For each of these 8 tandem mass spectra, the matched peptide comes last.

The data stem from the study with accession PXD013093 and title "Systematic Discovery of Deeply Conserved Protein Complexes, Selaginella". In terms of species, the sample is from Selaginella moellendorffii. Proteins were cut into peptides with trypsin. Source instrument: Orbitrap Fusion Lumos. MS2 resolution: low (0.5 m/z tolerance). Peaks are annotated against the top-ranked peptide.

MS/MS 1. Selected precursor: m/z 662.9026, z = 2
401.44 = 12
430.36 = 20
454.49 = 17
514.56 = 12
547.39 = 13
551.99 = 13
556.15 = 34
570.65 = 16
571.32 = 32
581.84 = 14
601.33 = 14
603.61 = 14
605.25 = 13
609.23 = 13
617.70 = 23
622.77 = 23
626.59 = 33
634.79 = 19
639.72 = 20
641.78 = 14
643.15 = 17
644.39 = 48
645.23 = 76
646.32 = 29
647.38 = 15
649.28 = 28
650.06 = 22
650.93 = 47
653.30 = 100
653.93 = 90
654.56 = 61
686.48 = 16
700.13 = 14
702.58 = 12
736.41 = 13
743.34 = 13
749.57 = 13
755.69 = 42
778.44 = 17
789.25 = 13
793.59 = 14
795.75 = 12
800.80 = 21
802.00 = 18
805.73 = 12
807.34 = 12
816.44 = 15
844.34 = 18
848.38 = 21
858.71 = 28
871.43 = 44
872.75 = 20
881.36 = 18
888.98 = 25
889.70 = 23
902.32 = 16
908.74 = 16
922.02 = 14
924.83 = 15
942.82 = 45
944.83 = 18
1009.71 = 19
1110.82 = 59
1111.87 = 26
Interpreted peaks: 401.44 = y3, 514.56 = y4, 571.32 = y5, 686.48 = y6, 871.43 = y8, 942.82 = y9, 454.49 = b5, 736.41 = b8-H2O, 793.59 = b9-H2O, 653.93 = prec-H2O^2+
Peptide: VGLIAANDGILLR (very high)

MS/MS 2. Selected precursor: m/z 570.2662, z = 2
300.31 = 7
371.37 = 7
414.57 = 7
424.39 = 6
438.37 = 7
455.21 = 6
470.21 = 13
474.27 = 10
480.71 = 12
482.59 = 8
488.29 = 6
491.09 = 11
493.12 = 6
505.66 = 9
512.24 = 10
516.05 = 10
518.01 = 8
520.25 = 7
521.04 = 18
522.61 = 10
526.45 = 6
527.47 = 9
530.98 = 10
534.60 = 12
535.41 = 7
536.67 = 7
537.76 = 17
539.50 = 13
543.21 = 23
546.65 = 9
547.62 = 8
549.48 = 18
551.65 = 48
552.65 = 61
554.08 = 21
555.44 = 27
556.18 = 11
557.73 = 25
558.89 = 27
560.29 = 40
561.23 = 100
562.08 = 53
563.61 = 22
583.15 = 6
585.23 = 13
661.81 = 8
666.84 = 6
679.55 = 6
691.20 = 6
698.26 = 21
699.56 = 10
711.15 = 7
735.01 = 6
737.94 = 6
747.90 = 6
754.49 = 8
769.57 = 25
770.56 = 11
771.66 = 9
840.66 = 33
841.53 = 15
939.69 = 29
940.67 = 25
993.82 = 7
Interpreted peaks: 482.59 = y4, 769.57 = y7, 840.66 = y8, 939.69 = y9, 300.31 = b3, 371.37 = b4, 993.82 = b10, 424.39 = b5-H2O, 539.50 = b6-H2O, 561.23 = prec-H2O^2+, 770.56 = y7 13C, 841.53 = y8 13C
Peptide: AEVAADTDYGK (very high)

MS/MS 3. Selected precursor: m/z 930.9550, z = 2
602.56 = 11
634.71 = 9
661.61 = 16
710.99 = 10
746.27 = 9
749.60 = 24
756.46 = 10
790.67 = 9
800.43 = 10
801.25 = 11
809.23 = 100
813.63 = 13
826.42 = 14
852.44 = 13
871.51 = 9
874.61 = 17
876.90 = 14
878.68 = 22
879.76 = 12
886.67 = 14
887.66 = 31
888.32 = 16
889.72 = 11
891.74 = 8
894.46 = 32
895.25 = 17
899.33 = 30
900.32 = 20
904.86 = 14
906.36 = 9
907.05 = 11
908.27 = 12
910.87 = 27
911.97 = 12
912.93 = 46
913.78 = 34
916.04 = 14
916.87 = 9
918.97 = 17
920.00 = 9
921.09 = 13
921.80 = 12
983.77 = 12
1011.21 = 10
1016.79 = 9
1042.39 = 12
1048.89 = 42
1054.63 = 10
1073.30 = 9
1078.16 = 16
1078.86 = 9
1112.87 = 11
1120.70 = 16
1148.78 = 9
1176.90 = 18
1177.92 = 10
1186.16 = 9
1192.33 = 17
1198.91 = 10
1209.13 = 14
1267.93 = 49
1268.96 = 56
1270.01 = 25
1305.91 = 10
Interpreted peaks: 602.56 = y5, 749.60 = y6, 878.68 = y7, 1048.89 = y9, 1176.90 = y10, 809.23 = y14^2+, 813.63 = b7, 983.77 = b9, 1112.87 = b10, 852.44 = b8-H2O, 879.76 = y7 13C, 1177.92 = y10 13C
Peptide: EDPSQQQGLEFTINVR (high)

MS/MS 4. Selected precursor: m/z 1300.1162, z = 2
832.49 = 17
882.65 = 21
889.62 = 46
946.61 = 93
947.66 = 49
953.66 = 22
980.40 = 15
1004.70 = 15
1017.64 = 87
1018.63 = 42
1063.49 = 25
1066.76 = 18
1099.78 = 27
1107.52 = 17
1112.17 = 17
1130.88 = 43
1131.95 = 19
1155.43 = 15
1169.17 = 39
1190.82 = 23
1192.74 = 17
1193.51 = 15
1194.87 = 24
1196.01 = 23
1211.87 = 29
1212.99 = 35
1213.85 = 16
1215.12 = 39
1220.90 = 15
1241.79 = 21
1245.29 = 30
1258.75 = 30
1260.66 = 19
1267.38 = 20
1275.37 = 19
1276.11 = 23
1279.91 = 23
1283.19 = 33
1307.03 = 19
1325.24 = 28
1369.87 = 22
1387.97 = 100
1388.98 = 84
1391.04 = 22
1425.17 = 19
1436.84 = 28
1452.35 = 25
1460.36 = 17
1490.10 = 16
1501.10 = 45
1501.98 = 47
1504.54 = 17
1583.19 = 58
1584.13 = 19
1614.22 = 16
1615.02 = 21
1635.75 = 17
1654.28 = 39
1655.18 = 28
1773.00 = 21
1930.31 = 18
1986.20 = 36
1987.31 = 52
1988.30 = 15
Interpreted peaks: 832.49 = y6, 889.62 = y7, 946.61 = y8, 1017.64 = y9, 1130.88 = y10, 1258.75 = y11, 1387.97 = y12, 1501.10 = y13, 1614.22 = y14, 1986.20 = y18, 1099.78 = b12, 1212.99 = b13, 1583.19 = b16, 1654.28 = b17, 1241.79 = y11-NH3, 1369.87 = y12-H2O, 1194.87 = b13-H2O, 947.66 = y8 13C, 1018.63 = y9 13C, 1131.95 = y10 13C, 1213.85 = b13 13C, 1388.98 = y12 13C, 1501.98 = y13 13C, 1584.13 = b16 13C, 1655.18 = b17 13C, 1987.31 = y18 13C
Peptide: TAGADVVGGEELIEQIAGGFM(ox)EFDK (high)

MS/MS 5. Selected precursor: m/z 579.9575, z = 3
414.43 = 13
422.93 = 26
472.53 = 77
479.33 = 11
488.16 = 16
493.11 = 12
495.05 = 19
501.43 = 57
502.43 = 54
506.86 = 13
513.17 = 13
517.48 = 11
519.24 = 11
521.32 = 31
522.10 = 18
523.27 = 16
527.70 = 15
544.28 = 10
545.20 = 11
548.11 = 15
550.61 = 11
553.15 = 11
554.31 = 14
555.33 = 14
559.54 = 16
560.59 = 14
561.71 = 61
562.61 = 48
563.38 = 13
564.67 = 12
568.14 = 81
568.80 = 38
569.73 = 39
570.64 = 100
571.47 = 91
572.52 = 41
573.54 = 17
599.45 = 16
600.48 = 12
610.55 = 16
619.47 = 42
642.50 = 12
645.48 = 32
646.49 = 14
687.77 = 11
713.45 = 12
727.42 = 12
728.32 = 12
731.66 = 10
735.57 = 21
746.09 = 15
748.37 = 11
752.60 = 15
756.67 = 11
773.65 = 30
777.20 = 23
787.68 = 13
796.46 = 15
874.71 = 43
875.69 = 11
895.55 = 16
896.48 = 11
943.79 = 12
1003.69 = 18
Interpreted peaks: 414.43 = y4, 501.43 = y5, 735.57 = y7, 569.73 = y11^2+, 472.53 = b4, 874.71 = b8, 1003.69 = b9, 619.47 = b11^2+, 796.46 = b15^2+, 875.69 = b8 13C
Peptide: TKLEESGEEYASPAVK (very high)

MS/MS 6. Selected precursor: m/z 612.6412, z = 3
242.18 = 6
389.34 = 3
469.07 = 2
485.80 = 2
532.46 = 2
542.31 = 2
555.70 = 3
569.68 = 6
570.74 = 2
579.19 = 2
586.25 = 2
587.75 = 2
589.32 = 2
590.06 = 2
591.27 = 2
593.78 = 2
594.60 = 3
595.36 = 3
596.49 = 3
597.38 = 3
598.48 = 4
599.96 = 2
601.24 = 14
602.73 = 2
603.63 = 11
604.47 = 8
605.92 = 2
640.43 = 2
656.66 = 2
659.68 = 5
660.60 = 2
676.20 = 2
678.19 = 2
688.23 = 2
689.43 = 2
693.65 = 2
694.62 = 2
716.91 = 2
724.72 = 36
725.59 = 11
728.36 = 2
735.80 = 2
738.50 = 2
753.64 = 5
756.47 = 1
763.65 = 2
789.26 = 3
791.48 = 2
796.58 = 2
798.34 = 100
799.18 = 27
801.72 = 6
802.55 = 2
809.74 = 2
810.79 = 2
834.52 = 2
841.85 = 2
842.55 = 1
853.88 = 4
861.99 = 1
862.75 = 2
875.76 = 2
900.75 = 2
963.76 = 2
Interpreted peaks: 753.64 = y7, 724.72 = y13^2+, 798.34 = y14^2+, 242.18 = b2, 389.34 = b3
Peptide: LQFPLEHAFGGSEFTR (very high)

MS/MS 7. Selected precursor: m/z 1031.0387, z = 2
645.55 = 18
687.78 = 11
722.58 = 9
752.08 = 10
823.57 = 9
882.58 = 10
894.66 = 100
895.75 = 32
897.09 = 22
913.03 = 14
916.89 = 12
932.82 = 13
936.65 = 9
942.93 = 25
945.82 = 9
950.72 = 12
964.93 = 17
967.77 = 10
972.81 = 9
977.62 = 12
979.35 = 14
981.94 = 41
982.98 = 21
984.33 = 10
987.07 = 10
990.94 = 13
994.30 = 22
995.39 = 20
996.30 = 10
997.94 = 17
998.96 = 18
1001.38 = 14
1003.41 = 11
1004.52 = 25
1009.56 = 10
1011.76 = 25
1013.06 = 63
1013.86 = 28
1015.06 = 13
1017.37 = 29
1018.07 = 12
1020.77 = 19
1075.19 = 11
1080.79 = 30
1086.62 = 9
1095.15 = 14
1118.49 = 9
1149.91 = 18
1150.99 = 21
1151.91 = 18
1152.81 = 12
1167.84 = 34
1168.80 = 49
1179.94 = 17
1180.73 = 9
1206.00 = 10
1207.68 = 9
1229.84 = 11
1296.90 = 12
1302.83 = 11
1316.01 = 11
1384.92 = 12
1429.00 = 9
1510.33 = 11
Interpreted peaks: 894.66 = y8, 981.94 = y9, 916.89 = y17^2+, 967.77 = b9, 1080.79 = b10, 1167.84 = b11, 1296.90 = y12-H2O, 882.58 = a8, 895.75 = y8 13C, 982.98 = y9 13C
Peptide: TQIAGYLYGLSPPDNPQVK (high)

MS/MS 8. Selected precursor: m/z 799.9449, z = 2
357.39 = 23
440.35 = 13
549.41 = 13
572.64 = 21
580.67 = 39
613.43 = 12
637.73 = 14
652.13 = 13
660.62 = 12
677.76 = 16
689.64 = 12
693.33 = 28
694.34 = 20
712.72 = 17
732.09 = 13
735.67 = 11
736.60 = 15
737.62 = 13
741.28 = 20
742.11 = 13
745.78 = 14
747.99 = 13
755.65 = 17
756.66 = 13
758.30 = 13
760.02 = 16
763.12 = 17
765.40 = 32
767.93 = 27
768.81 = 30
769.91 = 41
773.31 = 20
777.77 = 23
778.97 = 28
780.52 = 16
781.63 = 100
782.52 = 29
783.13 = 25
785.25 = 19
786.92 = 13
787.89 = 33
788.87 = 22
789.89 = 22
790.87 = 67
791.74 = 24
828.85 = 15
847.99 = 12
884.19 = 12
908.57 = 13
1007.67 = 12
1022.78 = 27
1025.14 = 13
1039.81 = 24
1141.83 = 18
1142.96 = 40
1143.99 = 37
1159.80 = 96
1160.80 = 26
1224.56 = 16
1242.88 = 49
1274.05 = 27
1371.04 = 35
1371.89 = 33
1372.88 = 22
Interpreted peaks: 357.39 = y3, 828.85 = y8, 1159.80 = y11, 580.67 = y11^2+, 1274.05 = y12, 637.73 = y12^2+, 440.35 = b4, 1242.88 = b12, 1141.83 = y11-H2O, 790.87 = prec-H2O^2+, 1160.80 = y11 13C
Peptide: IVLNPM(ox)SSLGDVPLK (very high)